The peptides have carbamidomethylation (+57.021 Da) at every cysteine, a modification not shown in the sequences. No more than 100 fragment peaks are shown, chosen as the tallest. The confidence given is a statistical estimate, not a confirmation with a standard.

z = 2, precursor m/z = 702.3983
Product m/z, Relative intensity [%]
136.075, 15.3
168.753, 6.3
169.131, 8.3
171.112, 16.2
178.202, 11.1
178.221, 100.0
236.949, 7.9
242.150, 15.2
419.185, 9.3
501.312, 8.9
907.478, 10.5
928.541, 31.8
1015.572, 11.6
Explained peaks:
m/z 171.112: b2
m/z 242.150: b3
m/z 928.541: y7
m/z 1015.572: y8
Ranked matches:
* AVAFSPVTELK[+114.0429]K (highly likely, 85%)
Modified residues: a diglycine remnant of ubiquitin on K11
Calculated monoisotopic mass: 1402.7820 Da
Protein's organism: Homo sapiens
Neutral mass: 1402.782 Da
Order not shown by the fragments: A1-V2, P6-K12

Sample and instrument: Origin (species): Homo sapiens. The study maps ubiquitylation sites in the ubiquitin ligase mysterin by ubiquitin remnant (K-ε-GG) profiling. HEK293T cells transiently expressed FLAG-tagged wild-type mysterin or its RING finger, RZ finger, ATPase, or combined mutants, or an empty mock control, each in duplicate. The sample: strain: HEK293T; material: cells; genotype: mysterin RING finger mutant (H4014N) overexpression; extract: K-ε-GG ubiquitin remnant peptide enrichment. Digestion enzyme: trypsin. Instrument: Orbitrap Fusion Lumos, HCD.